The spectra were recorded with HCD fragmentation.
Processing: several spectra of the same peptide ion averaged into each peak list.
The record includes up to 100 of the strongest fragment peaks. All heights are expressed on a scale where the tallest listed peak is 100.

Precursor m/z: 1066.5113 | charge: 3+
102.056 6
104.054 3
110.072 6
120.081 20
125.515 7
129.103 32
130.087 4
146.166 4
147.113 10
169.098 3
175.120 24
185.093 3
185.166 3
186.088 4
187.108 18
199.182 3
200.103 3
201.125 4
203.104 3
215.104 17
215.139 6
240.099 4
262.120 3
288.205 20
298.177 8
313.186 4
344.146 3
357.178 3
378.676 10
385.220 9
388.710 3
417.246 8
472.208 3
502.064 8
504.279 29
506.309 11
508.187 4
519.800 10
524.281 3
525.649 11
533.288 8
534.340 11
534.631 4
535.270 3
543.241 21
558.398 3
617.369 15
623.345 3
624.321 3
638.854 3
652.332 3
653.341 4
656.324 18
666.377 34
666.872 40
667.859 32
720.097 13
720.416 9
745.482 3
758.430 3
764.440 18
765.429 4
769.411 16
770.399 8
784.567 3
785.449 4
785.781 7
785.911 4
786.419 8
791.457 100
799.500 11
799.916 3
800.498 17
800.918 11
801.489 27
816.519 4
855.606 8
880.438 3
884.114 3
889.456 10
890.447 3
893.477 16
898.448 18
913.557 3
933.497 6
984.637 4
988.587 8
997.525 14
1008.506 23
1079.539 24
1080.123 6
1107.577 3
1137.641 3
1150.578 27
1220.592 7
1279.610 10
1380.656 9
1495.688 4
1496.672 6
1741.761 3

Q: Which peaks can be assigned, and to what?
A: y(1) (175.120), y(2) (288.205), y(3) (417.246), y(4) (504.279), y(5) (617.369), y(6) (764.440), y(7) (893.477), y(8) (1008.506), y(9) (1079.539), y(10) (1150.578), y(11) (1279.610), y(12) (1380.656), y(13) (1495.688), b(2) (215.104), b(3) (344.146), b(4) (472.208), b(5) (543.241), b(6) (656.324), b(7) (769.411), b(8) (898.448), b(9) (997.525), b(8)-H2O (880.438), a(2) (187.108), internal FGG (262.120), internal QAL (313.186), internal VEQ (357.178), imm E (102.056), imm M (104.054), imm F (120.081), y(13) M+1 (1496.672)

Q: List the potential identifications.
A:
1. DVEQALLEVIAEFGGMDTEAADEFLSELR: 0.99

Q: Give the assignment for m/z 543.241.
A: The peak at m/z 543.241 belongs to b(5), i.e. the first 5 residues (DVEQA), charge 1+.

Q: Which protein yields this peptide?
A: Sulfite reductase [NADPH] flavoprotein alpha-component (cysJ, P38038), residues 561 to 589.